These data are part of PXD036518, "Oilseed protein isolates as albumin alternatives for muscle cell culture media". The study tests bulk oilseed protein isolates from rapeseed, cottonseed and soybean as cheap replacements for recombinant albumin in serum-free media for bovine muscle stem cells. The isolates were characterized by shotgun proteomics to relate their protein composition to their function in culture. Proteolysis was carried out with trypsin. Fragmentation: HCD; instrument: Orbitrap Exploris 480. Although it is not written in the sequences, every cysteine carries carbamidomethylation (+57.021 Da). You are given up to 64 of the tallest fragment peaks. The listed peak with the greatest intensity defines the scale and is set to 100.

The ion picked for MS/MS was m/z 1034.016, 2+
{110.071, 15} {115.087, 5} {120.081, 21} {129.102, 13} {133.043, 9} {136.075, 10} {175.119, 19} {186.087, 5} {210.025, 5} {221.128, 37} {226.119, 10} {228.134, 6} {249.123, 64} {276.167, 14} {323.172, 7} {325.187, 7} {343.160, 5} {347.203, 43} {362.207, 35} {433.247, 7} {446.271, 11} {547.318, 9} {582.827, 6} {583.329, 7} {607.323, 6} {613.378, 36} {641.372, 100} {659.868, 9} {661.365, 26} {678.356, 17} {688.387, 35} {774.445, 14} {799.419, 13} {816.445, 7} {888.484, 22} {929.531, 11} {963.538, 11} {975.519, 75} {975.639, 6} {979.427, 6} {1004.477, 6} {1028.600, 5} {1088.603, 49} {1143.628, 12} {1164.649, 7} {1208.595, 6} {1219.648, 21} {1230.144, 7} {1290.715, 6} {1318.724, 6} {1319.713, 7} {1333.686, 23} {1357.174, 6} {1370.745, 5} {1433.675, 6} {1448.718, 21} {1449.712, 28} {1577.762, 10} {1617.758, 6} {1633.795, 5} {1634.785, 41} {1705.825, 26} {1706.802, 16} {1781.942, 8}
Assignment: TFLAGQ(deam)DNMLSNINTVATR
Certainty: firm, 98%
Calculated mass: 2066.0103 Da
Observed mass: 2066.017 Da
Stretches of unproven order: T1-F2
Matched peaks: {"imm. F": 120.081, "y1+": 175.119, "a2+": 221.128, "int. NI": 228.134, "b2+": 249.123, "y2+": 276.167, "y3+": 347.203, "b3+": 362.207, "b4+": 433.247, "y4+": 446.271, "y5+": 547.318, "y6+": 661.365, "y7+": 774.445, "y8+": 888.484, "y9+": 975.519, "b9+": 979.427, "y10+": 1088.603, "y11+": 1219.648, "y12+": 1333.686, "y13+": 1448.718, "y13+ M+1": 1449.712, "y14+": 1577.762, "y15-NH3+": 1617.758, "y15+": 1634.785, "y16+": 1705.825}